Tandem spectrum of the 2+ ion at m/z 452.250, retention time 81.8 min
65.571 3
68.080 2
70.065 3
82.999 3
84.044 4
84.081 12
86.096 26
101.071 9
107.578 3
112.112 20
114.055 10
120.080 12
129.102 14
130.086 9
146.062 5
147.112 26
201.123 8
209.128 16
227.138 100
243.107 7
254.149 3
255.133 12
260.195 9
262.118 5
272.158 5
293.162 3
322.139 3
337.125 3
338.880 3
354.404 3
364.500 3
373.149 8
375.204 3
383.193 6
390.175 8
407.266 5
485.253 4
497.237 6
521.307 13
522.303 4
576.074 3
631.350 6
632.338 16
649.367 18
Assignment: [+26.0157]-DLQNFLK (probable, 85%)
Calculated mass: 902.4862 Da
Matched intensity: 75%
Backbone bonds with an ion: 5 of 6
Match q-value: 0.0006
Source protein: Protein S100-A9 (S100A9, P06702)
Position in protein: 44-50
Observed mass: 902.485 Da
Residues whose order the peaks leave open: D1-L2
Assignments: 147.11 = y1 | 260.20 = y2 | 407.27 = y3 | 521.31 = y4 | 649.37 = y5 | 255.13 = b2 | 383.19 = b3 | 497.24 = b4 | 129.10 = y1-H2O | 130.09 = y1-NH3 | 632.34 = y5-NH3 | 114.06 = a1 | 227.14 = a2 | 243.11 = int QN | 262.12 = int NF | 375.20 = int NFL | 390.18 = int QNF | 84.04 = Imm-Q-NH3 | 84.08 = Imm-K-NH3 | 86.10 = Imm-L/I | 101.07 = Imm-Q | 120.08 = Imm-F

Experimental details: Sample from Homo sapiens. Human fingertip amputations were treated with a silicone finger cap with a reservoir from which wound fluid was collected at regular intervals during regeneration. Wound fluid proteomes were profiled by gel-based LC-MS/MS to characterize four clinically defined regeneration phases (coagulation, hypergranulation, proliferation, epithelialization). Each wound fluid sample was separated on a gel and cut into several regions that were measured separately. Conditions of this sample: material: wound fluid; clinical group: fingertip amputation wound; treatment: silicone finger cap. Proteins were cut into peptides with trypsin. Which instrument? Q Exactive HF.